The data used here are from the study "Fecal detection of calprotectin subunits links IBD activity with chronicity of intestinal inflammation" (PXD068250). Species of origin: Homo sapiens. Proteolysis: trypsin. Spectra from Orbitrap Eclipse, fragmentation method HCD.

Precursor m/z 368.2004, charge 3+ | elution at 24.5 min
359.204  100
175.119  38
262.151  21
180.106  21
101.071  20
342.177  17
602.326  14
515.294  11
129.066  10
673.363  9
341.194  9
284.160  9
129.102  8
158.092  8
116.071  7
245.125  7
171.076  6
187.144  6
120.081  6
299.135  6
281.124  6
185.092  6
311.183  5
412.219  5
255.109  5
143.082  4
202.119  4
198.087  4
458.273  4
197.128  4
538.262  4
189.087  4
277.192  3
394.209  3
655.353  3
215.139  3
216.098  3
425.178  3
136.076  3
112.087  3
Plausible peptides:
* [Carbamidomethyl]-ASTLASGVPSR [probable, 90%]
Molecular formula: C45H79N15O17 | Precursor error: +1.4 ppm | Explained intensity: 85% | Neutral mass: 1101.579 Da | Residues whose order the peaks leave open: T3-L4
Explained peaks:
* 101.071 = a1
* 112.087 = imm(R-NH3)
* 129.066 = b1
* 158.092 = y1-NH3
* 171.076 = ST-H2O internal
* 175.119 = y1
* 180.106 = y3 2+
* 185.092 = PS internal
* 187.144 = TL-CO internal
* 189.087 = ST internal
* 197.128 = VP internal
* 198.087 = b2-H2O
* 215.139 = TL internal
* 216.098 = b2
* 245.125 = y2-NH3
* 262.151 = y2
* 284.160 = VPS internal
* 299.135 = b3-H2O
* 341.194 = y3-H2O
* 342.177 = y3-NH3
* 359.204 = y3
* 412.219 = b4-H2O
* 458.273 = y4
* 515.294 = y5
* 602.326 = y6
* 655.353 = y7-H2O
* 673.363 = y7